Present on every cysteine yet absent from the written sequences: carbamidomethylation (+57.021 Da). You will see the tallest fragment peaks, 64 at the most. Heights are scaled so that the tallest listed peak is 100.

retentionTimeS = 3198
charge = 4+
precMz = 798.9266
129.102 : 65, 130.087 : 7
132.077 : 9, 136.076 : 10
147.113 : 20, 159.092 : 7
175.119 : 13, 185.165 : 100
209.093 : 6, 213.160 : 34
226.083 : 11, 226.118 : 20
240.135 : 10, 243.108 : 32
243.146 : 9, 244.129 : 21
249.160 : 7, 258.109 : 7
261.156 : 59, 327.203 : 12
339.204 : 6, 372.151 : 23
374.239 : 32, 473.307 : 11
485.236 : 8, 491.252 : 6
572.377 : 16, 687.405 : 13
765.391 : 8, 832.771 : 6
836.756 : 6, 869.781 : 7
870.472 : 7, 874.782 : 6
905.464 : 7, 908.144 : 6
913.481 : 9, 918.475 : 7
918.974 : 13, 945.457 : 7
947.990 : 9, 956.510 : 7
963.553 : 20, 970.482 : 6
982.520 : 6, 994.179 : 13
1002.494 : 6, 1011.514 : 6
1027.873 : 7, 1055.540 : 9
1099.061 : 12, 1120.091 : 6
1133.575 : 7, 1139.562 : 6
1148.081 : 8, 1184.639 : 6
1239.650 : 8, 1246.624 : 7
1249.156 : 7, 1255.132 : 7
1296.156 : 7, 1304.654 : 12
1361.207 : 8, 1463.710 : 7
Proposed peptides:
* LVNQEIEKFQKGEGKDEEKYIDVVINK | 0.99
Mods: none
Calculated monoisotopic mass: 3191.6714 Da
Bonds covered: 15 of 26
Taxon: Homo sapiens
Precursor neutral mass: 3191.677 Da
Stretches of unproven order: L1-V2, E7-K8, F9-Q10, G12-K19, Y20-I21
Peaks accounted for:
m/z 147.11: y1
m/z 261.16: y2
m/z 374.24: y3
m/z 473.31: y4
m/z 572.38: y5
m/z 687.41: y6
m/z 963.55: y8
m/z 918.48: y16^2
m/z 982.52: y17^2
m/z 1120.09: y19^2
m/z 832.77: y21^3
m/z 870.47: y22^3
m/z 913.48: y23^3
m/z 994.18: y25^3
m/z 213.16: b2
m/z 327.20: b3
m/z 129.10: y1-18
m/z 130.09: y1-17
m/z 243.15: y2-18
m/z 244.13: y2-17
m/z 1239.65: y21-18^2
m/z 1361.21: y23-17^2
m/z 185.17: a2
m/z 243.11: int. NQ
m/z 258.11: int. QE
m/z 372.15: int. NQE
m/z 485.24: int. NQEI
m/z 491.25: int. YIDV
m/z 136.08: Imm-Y
m/z 918.97: y16^2 M+1

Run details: This sample is of Homo sapiens origin. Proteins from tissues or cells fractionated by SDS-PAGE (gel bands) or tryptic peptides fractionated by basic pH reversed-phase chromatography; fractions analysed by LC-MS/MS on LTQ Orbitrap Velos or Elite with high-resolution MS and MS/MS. Digestion: trypsin. The fragmentation method was HCD.